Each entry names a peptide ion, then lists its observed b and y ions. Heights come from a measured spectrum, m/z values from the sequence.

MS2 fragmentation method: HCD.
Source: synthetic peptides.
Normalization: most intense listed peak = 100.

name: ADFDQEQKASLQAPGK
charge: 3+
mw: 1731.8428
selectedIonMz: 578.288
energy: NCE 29
mz: [147.11, 187.07, 204.13, 301.19, 307.19, 334.14, 372.22, 449.17, 450.27, 481.71, 500.28, 514.30, 517.23, 577.23, 578.82, 613.37, 642.85, 700.36, 706.27, 771.44, 773.90, 831.41, 834.33, 899.53, 962.42, 1027.59, 1033.46, 1120.49, 1156.63, 1361.63]
abundance: [5, 30, 5, 64, 2, 3, 19, 3, 8, 2, 12, 5, 2, 4, 9, 11, 24, 72, 3, 19, 100, 45, 2, 7, 2, 4, 2, 2, 3, 2]
ann: ["y1", "b2", "y2", "y3", "y6^2", "b3", "y4", "b4", "y9^2", "b8^2", "y5", "y10^2", "b9^2", "b5", "y11^2", "y6", "y12^2", "y13^2", "b6", "y8", "y14^2", "y15^2", "b7", "y9", "b8", "y10", "b9", "b10", "y11", "b12"]

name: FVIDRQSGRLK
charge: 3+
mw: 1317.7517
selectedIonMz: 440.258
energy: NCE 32
mz: [147.11, 247.14, 422.76, 480.27, 536.81, 560.35, 586.35, 688.41]
abundance: [3, 5, 16, 11, 100, 2, 34, 2]
ann: ["y1", "b2", "y7^2", "y8^2", "y9^2", "y5", "y10^2", "y6"]

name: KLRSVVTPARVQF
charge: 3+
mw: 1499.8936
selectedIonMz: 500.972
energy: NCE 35
mz: [166.09, 243.16, 292.70, 294.14, 342.23, 359.21, 392.76, 398.29, 409.73, 441.28, 485.32, 549.31, 554.85, 584.39, 604.39, 620.35, 630.36, 668.41, 683.46, 686.91, 717.40, 784.50, 818.45, 917.52]
abundance: [17, 2, 13, 2, 24, 50, 15, 2, 4, 1, 2, 4, 3, 15, 1, 16, 2, 7, 17, 7, 100, 4, 15, 2]
ann: ["y1", "b4^2", "b5^2", "y2", "b6^2", "y6^2", "b7^2", "b3", "y7^2", "b8^2", "b4", "y4", "b10^2", "b5", "b11^2", "y5", "y11^2", "b12^2", "b6", "y12^2", "y6", "b7", "y7", "y8"]

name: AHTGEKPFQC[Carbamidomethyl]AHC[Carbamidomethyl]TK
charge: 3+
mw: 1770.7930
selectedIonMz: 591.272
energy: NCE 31
mz: [147.11, 209.10, 248.16, 310.15, 388.66, 408.19, 434.72, 452.69, 496.22, 526.23, 545.25, 574.75, 578.76, 614.28, 616.29, 624.31, 638.80, 682.81, 703.32, 731.83, 762.83, 776.32, 782.36, 813.35, 850.89, 904.38, 1051.44, 1148.50, 1156.52]
abundance: [9, 91, 7, 11, 1, 11, 1, 2, 4, 2, 9, 12, 3, 1, 8, 3, 11, 4, 2, 29, 3, 15, 100, 3, 2, 6, 3, 31, 3]
ann: ["y1", "b2", "y2", "b3", "y6^2", "y3", "b8^2", "y7^2", "b5", "y8^2", "y4", "y9^2", "b10^2", "b11^2", "y5", "b6", "y10^2", "b12^2", "y11^2", "y12^2", "b13^2", "y6", "y13^2", "b14^2", "y14^2", "y7", "y8", "y9", "b10"]

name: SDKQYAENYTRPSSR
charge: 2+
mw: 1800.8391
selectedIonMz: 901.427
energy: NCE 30
mz: [175.12, 331.16, 446.24, 459.22, 490.75, 622.28, 672.32, 736.35, 800.40, 822.36, 980.49, 1356.62]
abundance: [5, 2, 11, 4, 1, 1, 2, 3, 100, 2, 4, 3]
ann: ["y1", "b3", "y4", "b4", "y8^2", "b5", "y11^2", "y12^2", "y13^2", "b7", "y8", "b11"]

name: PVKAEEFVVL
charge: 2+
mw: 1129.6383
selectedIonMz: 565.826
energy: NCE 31
mz: [132.10, 197.13, 231.17, 325.22, 396.26, 401.21, 450.74, 500.28, 525.30, 654.35, 801.41, 900.48, 934.52, 999.55]
abundance: [19, 6, 47, 11, 3, 30, 23, 3, 10, 16, 61, 100, 3, 10]
ann: ["y1", "b2", "y2", "b3", "b4", "b7^2", "b8^2", "b9^2", "b5", "b6", "b7", "b8", "y8", "b9"]

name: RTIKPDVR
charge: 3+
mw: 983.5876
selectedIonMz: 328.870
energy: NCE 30
mz: [175.12, 243.64, 258.16, 274.19, 298.70, 356.21, 371.24, 389.21, 486.27, 499.34, 614.36]
abundance: [13, 29, 19, 100, 2, 2, 21, 25, 37, 17, 2]
ann: ["y1", "y4^2", "b2", "y2", "b5^2", "b6^2", "b3", "y3", "y4", "b4", "y5"]

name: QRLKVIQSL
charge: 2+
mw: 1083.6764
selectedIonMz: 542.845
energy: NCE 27
mz: [132.10, 219.13, 285.17, 313.21, 347.19, 369.75, 398.25, 433.78, 460.28, 477.30, 478.82, 526.35, 559.34, 625.41, 687.44, 738.50, 800.52, 866.56, 953.59]
abundance: [19, 45, 11, 4, 44, 13, 12, 64, 20, 70, 1, 33, 4, 63, 3, 100, 6, 35, 2]
ann: ["y1", "y2", "b2", "b5^2", "y3", "b6^2", "b3", "b7^2", "y4", "b8^2", "y8^2", "b4", "y5", "b5", "y6", "b6", "y7", "b7", "b8"]